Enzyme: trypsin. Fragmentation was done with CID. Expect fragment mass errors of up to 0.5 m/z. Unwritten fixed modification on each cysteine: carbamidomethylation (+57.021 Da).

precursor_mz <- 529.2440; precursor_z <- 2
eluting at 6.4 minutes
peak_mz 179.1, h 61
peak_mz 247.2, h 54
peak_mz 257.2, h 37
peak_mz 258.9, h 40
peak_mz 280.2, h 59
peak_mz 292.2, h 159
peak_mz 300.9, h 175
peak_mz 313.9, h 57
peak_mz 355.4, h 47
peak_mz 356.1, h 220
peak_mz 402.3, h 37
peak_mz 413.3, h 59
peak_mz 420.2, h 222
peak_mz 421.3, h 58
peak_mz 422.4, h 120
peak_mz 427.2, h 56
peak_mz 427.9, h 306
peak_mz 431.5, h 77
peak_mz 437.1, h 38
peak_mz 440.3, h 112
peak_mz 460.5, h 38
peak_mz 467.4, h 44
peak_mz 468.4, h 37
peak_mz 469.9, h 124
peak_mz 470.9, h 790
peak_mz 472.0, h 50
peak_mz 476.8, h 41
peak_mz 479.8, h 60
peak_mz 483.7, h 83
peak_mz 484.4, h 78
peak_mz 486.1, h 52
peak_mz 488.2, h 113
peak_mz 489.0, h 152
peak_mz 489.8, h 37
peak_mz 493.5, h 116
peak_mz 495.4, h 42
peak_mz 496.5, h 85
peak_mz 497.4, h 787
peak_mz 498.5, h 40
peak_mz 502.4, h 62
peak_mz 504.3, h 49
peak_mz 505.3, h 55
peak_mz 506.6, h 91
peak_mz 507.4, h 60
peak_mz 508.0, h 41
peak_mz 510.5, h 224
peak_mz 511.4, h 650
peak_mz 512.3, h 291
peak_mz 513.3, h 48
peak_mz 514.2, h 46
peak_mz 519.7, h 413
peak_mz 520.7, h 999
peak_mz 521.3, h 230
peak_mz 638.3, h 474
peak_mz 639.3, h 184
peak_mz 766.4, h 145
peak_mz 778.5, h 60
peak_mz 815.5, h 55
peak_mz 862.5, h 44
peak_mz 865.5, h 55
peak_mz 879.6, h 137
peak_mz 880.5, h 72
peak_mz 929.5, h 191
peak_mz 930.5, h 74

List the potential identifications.
1. KYKPNM[+15.9949]TC	almost certain, 99%

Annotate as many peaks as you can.
179.1 -> y(1); 280.2 -> y(2); 427.2 -> y(3); 638.3 -> y(5); 766.4 -> y(6); 929.5 -> y(7); 292.2 -> b(2); 420.2 -> b(3); 778.5 -> b(6); 879.6 -> b(7); 440.3 -> b(7)²⁺; 402.3 -> b(3)-H2O; 862.5 -> b(7)-NH3; 520.7 -> parent-H2O²⁺; 421.3 -> b(3) 13C; 639.3 -> y(5) 13C; 880.5 -> b(7) 13C; 930.5 -> y(7) 13C

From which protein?
Transition state regulatory protein AbrB (abrB, P08874), residues 49 to 56.

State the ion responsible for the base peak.
The ion parent-H2O²⁺ accounts for m/z 520.7: the whole peptide after loss of water.

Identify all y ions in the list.
y1, y2, y3, y5, y6 and y7.

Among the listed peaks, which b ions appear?
b2, b3, b6 and b7.